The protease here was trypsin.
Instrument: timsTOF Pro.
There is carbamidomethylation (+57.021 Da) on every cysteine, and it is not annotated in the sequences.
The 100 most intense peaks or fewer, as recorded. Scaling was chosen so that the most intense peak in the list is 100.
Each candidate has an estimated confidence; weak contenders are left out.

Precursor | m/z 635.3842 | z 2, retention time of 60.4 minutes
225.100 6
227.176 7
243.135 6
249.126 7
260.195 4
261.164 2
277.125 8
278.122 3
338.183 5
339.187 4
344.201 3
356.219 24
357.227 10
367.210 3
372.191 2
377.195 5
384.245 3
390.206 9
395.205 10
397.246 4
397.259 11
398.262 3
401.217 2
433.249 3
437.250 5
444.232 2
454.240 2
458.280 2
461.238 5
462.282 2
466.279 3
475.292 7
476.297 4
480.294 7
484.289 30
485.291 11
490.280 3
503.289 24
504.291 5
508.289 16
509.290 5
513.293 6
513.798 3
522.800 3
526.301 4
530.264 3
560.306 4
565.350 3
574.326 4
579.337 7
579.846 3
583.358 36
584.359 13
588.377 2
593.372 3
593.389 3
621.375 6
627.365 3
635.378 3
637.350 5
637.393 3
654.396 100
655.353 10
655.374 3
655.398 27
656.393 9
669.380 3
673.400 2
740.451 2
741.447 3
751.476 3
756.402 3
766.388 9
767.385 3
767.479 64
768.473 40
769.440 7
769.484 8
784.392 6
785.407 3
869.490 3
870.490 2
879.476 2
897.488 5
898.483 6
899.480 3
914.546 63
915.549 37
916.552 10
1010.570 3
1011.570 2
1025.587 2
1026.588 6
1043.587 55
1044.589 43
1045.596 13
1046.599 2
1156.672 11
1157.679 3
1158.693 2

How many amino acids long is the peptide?
The peptide is 11 residues long.

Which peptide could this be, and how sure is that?
  ILEFIAVSHLK	near certain, 99%

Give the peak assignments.
SH internal: 225.100
b(2)+: 227.176
LE internal: 243.135
y(2)+: 260.195
SHL internal: 338.183
b(3)+: 356.219
LEF-H2O internal: 372.191
y(7)++: 384.245
LEF internal: 390.206
AVSH internal: 395.205
y(3)+: 397.259
y(3)+ iso1: 398.262
VSHL internal: 437.250
EFIA internal: 461.238
y(4)-H2O+: 466.279
a(4)+: 475.292
a(4)+ iso1: 476.297
y(4)+: 484.289
y(4)+ iso1: 485.291
b(4)+: 503.289
b(4)+ iso1: 504.291
y(9)-H2O++: 513.293
y(9)-H2O++ iso1: 513.798
y(5)-H2O+: 565.350
y(5)+: 583.358
y(5)+ iso1: 584.359
y(6)+: 654.396
y(6)+ iso1: 655.398
y(7)+: 767.479
y(8)+: 914.546
y(8)+ iso1: 915.549
y(8)+ iso2: 916.552
b(9)+: 1010.570
b(9)+ iso1: 1011.570
y(9)-H2O+: 1025.587
y(9)+: 1043.587
y(9)+ iso1: 1044.589
y(9)+ iso2: 1045.596
y(9)+ iso3: 1046.599
y(10)+: 1156.672
y(10)+ iso1: 1157.679

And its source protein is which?
Lon protease homolog, mitochondrial (EDS130_LOCUS7451, A0A813WEE9, Adineta ricciae), residues 562 to 572; the same sequence is also encoded elsewhere (other genes: 7).

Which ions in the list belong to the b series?
b2, b3, b4 and b9.